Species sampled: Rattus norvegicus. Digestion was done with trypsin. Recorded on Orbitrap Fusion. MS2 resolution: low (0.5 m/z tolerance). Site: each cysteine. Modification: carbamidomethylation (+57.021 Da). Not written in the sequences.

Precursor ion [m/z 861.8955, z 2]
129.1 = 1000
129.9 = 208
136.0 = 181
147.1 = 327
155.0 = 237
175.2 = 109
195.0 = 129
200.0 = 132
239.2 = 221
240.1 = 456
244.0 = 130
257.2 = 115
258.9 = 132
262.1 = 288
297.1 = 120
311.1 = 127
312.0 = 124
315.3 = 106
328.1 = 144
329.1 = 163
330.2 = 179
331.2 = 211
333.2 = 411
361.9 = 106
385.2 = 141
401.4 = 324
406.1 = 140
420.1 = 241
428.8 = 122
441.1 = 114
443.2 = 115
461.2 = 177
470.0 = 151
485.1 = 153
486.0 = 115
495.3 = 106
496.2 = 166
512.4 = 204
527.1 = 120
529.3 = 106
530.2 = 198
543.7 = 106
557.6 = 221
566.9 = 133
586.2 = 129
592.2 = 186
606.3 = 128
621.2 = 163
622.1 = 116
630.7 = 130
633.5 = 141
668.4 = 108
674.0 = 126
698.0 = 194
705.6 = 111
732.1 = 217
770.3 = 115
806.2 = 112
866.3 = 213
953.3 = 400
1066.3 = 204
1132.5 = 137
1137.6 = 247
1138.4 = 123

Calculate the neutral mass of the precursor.
Using (m/z − 1.00728) × 2, the mass is 1721.776 Da.

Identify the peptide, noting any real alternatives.
KQAEEALSNCMQADK (confident)

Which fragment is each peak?
mz,ion
129.1,y1-H2O
147.1,y1
240.1,b2-NH3
257.2,b2
262.1,y2
311.1,b3-NH3
328.1,b3
333.2,y3
443.2,y4-H2O
461.2,y4
586.2,b5
592.2,y5
866.3,y7
953.3,y8
1137.6,y10
1138.4,y10 13C

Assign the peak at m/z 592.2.
The peak at m/z 592.2 belongs to y5, i.e. the last 5 residues (MQADK), charge 1+.

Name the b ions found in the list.
b2, b3 and b5.

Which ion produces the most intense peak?
The ion y1-H2O gives the peak at m/z 129.1; it corresponds to the last residue (K), charge 1+ after loss of water.